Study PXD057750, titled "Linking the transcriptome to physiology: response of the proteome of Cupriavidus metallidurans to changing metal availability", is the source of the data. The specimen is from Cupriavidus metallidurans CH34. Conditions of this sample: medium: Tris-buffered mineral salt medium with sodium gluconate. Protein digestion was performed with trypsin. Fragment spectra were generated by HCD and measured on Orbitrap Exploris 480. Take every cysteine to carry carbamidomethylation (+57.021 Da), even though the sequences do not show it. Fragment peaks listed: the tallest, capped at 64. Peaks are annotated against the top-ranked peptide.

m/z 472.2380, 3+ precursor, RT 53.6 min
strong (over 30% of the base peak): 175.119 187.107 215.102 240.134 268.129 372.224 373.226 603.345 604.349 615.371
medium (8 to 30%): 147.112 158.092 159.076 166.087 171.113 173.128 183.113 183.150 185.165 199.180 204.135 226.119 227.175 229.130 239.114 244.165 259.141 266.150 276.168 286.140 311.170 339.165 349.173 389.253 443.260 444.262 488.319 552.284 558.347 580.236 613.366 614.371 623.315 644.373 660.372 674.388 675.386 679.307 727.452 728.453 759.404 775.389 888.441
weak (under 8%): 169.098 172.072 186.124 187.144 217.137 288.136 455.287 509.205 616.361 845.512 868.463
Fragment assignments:
- y1, 147.11
- y3-H2O 2+, 166.09
- b2, 239.11
- y3, 349.17
- y4, 509.21
- b5, 552.28
- y5, 580.24
- b6, 623.32
- y6, 679.31
Shortlist:
  HTAIEAIVACSDK (0.90)
Modifications: only the fixed ones; Chemical formula: C59H99N17O21S; Theoretical neutral mass: 1413.6922 Da; Mass error: -0.0 ppm; Explained intensity: 10%; Species: Cupriavidus metallidurans; Residues the ladder does not order: H1-T2, A3-E5, S11-D12